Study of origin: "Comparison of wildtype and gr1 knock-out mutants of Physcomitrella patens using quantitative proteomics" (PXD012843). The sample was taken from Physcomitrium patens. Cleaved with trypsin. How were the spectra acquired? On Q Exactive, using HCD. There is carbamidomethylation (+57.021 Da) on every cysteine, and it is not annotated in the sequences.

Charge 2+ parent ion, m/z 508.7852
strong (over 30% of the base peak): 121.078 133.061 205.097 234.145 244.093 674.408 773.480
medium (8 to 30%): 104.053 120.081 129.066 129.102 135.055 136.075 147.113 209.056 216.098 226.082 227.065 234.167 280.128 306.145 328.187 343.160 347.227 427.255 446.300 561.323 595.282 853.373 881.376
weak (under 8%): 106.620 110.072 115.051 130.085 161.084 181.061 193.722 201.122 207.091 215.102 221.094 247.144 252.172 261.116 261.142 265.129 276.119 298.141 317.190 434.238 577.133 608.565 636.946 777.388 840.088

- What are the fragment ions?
  129.102 (y1-H2O), 130.085 (y1-NH3), 147.113 (y1), 216.098 (a2), 226.082 (b2-H2O), 227.065 (b2-NH3), 234.145 (y2), 244.093 (b2), 328.187 (internal VID), 343.160 (b3), 347.227 (y3), 427.255 (internal VIDV), 446.300 (y4), 561.323 (y5), 674.408 (y6), 773.480 (y7)

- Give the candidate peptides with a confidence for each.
  DQVIDVISK
Est. probability: 0.99
Close rivals: none

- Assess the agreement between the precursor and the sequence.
  The mass error is +0.9 ppm, as the calculated m/z is 508.7848.

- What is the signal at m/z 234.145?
  The m/z 234.145 peak is y2, meaning the last 2 residues (SK), charge 1+.